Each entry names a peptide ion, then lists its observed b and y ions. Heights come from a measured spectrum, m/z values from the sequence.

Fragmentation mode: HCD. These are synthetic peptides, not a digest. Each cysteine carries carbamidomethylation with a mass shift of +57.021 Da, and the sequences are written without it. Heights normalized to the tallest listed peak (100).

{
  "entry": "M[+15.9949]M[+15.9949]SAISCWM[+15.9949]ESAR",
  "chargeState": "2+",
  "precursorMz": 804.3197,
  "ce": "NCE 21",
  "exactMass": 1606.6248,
  "peak_mz": [175.12, 246.16, 295.08, 333.19, 382.11, 453.15, 462.23, 566.23, 578.25, 609.27, 653.26, 730.80, 813.29, 955.38, 999.37, 1042.41, 1146.41, 1155.49, 1226.53, 1275.45, 1313.56, 1362.48, 1433.52],
  "relInt": [7, 5, 38, 11, 11, 35, 10, 57, 2, 10, 8, 3, 4, 21, 3, 100, 3, 33, 15, 3, 28, 1, 3],
  "annotation": ["y1", "y2", "b2", "y3", "b3", "b4", "y4", "b5", "y9++", "y5", "b6", "y12++", "b7", "y7", "b8", "y8", "b9", "y9", "y10", "b10", "y11", "b11", "b12"]
}

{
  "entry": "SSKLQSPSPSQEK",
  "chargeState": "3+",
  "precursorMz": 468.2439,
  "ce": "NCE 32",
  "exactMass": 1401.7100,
  "peak_mz": [175.07, 272.66, 276.16, 294.65, 303.17, 316.17, 338.17, 364.70, 386.70, 404.21, 408.22, 416.25, 491.25, 544.31, 588.30, 614.83, 631.34, 658.35, 675.33, 728.39, 772.38, 815.43, 859.42, 987.47],
  "relInt": [5, 3, 5, 22, 4, 3, 1, 4, 13, 6, 3, 7, 19, 11, 100, 3, 23, 1, 26, 1, 25, 3, 5, 1],
  "annotation": ["b2", "b5++", "y2", "y5++", "b3", "b6++", "y6++", "b7++", "y7++", "y3", "b8++", "b4", "y4", "b5", "y5", "y11++", "b6", "y12++", "y6", "b7", "y7", "b8", "y8", "y9"]
}

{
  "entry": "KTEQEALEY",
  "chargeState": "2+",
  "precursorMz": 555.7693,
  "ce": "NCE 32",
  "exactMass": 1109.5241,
  "peak_mz": [182.08, 230.15, 308.65, 311.12, 344.17, 359.19, 424.21, 487.25, 616.29, 624.29, 687.33, 800.41, 929.46],
  "relInt": [100, 2, 6, 7, 4, 3, 2, 6, 20, 1, 43, 37, 18],
  "annotation": ["y1", "b2", "b5++", "y2", "b6++", "b3", "y3", "b4", "b5", "y5", "b6", "b7", "b8"]
}

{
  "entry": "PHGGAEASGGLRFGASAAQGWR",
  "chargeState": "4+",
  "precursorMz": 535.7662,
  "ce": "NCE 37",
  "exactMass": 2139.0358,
  "peak_mz": [175.12, 235.12, 418.22, 420.20, 546.28, 549.24, 617.32, 620.28, 660.35, 683.34, 688.35, 688.86, 717.37, 726.85, 760.89, 762.37, 775.38, 796.41],
  "relInt": [92, 83, 100, 29, 92, 30, 55, 37, 16, 39, 25, 43, 89, 35, 47, 21, 21, 19],
  "annotation": ["y1", "b2", "y3", "b5", "y4", "b6", "y5", "b7", "y12++", "b15++", "y6", "y13++", "y14++", "b16++", "y15++", "b17++", "y7", "y16++"]
}

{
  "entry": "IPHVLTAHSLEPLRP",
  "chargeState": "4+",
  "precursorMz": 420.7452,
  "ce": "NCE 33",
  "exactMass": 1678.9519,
  "peak_mz": [116.07, 211.14, 241.66, 272.17, 348.20, 374.21, 385.26, 435.25, 447.27, 470.27, 474.77, 478.77, 482.31, 490.61, 510.29, 522.30, 522.96, 560.81, 611.35, 617.35, 666.89, 724.44, 732.44, 735.41, 811.47, 948.53, 1019.56, 1120.61, 1233.69],
  "relInt": [8, 5, 19, 12, 9, 5, 27, 9, 8, 6, 19, 12, 100, 23, 8, 9, 13, 11, 23, 12, 25, 23, 4, 11, 50, 8, 3, 6, 4],
  "annotation": ["y1", "b2", "y4++", "y2", "b3", "y10+++", "y3", "b8++", "b4", "b13+++", "y8++", "b9++", "y4", "y13+++", "y9++", "b14+++", "y14+++", "y10++", "y5", "y11++", "y12++", "y6", "b7", "y13++", "y7", "y8", "y9", "y10", "y11"]
}

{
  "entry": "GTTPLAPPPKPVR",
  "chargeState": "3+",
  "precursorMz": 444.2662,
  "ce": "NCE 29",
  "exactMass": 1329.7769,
  "peak_mz": [159.08, 175.12, 186.12, 298.70, 347.22, 371.24, 395.75, 431.27, 487.81, 499.34, 536.34, 586.86, 596.39, 693.44, 790.49, 861.53, 974.61],
  "relInt": [7, 8, 4, 2, 25, 24, 100, 44, 18, 5, 42, 4, 25, 23, 42, 18, 4],
  "annotation": ["b2", "y1", "y3++", "y5++", "y6++", "y3", "y7++", "y8++", "y9++", "y4", "y10++", "y11++", "y5", "y6", "y7", "y8", "y9"]
}

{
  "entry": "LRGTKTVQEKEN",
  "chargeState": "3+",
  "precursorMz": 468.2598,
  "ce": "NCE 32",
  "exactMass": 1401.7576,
  "peak_mz": [133.06, 270.19, 278.68, 329.21, 373.69, 378.74, 390.20, 428.26, 442.77, 507.29, 519.24, 556.36, 567.29, 571.34, 635.86, 647.30, 657.40, 746.37, 756.47, 884.53, 1013.57],
  "relInt": [31, 9, 6, 46, 5, 15, 20, 26, 3, 17, 25, 100, 4, 22, 31, 30, 20, 16, 7, 6, 10],
  "annotation": ["y1", "b2", "b5++", "b6++", "y6++", "b7++", "y3", "b4", "b8++", "b9++", "y4", "b5", "y10++", "b10++", "b11++", "y5", "b6", "y6", "b7", "b8", "b9"]
}